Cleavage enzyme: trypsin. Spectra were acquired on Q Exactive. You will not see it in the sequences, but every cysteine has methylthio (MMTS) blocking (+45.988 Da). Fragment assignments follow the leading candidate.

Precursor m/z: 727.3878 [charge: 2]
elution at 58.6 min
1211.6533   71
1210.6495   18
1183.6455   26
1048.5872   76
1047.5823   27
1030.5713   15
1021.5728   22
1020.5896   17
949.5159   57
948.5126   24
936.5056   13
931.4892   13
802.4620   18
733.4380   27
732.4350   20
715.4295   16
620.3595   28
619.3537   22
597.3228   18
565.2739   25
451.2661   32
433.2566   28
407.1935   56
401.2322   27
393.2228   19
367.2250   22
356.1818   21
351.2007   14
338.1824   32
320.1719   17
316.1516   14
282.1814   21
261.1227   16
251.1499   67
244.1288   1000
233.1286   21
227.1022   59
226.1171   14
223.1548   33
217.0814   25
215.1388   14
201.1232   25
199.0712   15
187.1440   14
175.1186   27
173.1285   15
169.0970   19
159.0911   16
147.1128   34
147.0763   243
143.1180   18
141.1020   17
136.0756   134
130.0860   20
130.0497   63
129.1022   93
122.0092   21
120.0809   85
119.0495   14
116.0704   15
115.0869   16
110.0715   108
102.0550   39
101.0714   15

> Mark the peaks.
244.1288,y2
147.0763,y1
136.0756,immonium Y
110.0715,immonium H
251.1499,b2
130.0497,y1-NH3
227.1022,y2-NH3
407.1935,y3
102.0550,immonium E
223.1548,a2
451.2661,b4
338.1824,b3
433.2566,b4-H2O
1047.5823,b10
401.2322,b8-H2O^2
217.0814,internal-SE
201.1232,internal-LS
948.5126,b9
619.3537,b6
282.1814,internal-LPA
233.1286,internal-YP-CO
732.4350,b7
169.0970,internal-PA
1210.6495,b11
597.3228,internal-PAISEV
141.1020,internal-PA-CO
320.1719,b3-H2O
261.1227,internal-YP
199.0712,internal-SE-H2O
173.1285,internal-LS-CO
101.0714,immonium Q
226.1171,y2-H2O
316.1516,internal-SEV

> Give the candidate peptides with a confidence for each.
HLSLPAISEVYPQ
Estimated confidence: secure, 99%
Could also be: n/a

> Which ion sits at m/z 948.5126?
Peak at m/z 948.5126, assigned b9: the first 9 residues (HLSLPAISE), charge 1+.

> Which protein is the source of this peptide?
Allergen Cr-PI (LOC103514781, A0A1S4EI64), residues 156 to 168.

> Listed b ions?
b2, b3, b4, b6, b7, b9, b10 and b11.